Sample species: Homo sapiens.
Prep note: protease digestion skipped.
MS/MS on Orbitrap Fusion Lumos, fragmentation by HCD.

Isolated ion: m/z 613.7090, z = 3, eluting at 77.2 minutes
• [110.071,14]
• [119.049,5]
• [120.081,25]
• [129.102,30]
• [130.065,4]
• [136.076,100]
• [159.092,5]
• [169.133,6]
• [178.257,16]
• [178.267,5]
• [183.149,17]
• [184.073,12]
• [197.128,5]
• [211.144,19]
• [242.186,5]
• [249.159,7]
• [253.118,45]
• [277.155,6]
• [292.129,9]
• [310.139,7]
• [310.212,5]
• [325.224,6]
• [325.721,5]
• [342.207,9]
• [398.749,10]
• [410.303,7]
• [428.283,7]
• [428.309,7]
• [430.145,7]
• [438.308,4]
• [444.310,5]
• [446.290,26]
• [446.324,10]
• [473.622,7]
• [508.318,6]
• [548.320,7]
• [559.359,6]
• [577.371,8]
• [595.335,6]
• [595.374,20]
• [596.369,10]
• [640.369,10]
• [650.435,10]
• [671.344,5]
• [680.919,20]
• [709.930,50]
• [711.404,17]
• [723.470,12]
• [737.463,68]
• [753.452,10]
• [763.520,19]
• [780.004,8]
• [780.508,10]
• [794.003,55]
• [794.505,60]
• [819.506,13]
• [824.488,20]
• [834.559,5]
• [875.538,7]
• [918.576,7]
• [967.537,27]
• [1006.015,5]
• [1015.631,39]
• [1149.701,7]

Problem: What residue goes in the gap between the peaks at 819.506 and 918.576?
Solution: Peak-to-peak difference 99.070; matches valine (V), residue mass 99.068.

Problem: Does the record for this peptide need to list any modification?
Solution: No modifications to list.

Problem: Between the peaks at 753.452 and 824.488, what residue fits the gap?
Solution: Difference 71.036, in line with alanine (A) (residue mass 71.037).

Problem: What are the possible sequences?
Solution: {"IPVKSDIAPVARLLIYA": 0.99}

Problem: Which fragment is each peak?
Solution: 136.08 imm. Y; 169.13 int PV-CO; 183.15 a2; 197.13 int PV; 211.14 b2; 249.16 int IY-CO; 253.12 y2; 277.16 int IY; 310.21 b3; 325.22 int PVK; 438.31 b4; 508.32 y9²⁺; 640.37 b6; 650.44 int PVARLL; 680.92 b13²⁺; 737.46 b14²⁺; 753.45 b7; 794.00 b15²⁺; 794.51 b15²⁺ 13C; 819.51 y7; 824.49 b8; 875.54 b16²⁺; 918.58 y8; 1015.63 y9